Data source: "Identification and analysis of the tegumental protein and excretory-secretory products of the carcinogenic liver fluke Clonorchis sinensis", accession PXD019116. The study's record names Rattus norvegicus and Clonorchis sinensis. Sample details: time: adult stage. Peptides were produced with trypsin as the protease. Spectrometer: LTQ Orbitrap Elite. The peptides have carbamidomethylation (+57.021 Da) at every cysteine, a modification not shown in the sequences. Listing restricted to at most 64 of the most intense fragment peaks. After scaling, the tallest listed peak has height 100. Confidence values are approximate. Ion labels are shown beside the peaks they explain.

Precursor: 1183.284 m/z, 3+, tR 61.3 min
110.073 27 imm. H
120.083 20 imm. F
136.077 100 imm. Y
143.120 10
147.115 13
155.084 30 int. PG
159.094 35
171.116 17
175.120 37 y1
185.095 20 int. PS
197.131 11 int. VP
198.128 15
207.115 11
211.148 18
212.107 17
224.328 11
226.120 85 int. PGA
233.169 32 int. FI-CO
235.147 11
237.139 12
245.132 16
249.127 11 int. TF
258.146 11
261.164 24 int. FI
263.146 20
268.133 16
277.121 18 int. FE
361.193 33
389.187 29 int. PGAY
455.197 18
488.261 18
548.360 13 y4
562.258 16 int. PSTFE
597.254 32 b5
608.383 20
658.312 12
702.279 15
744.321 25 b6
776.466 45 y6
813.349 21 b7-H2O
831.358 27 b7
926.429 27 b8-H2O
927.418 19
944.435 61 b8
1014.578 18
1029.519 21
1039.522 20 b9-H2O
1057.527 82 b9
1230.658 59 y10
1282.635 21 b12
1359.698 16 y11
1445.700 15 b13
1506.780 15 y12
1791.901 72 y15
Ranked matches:
1) EVCAHFSLLPGAYVIVPSTFEPNQDVEFILR	90%
Backbone bonds with an ion: 14 of 30 | Residues whose order the peaks leave open: E1-H5, P10-A12, V14-V16, P17-T19, P22-D25, V26-E27, F28-L30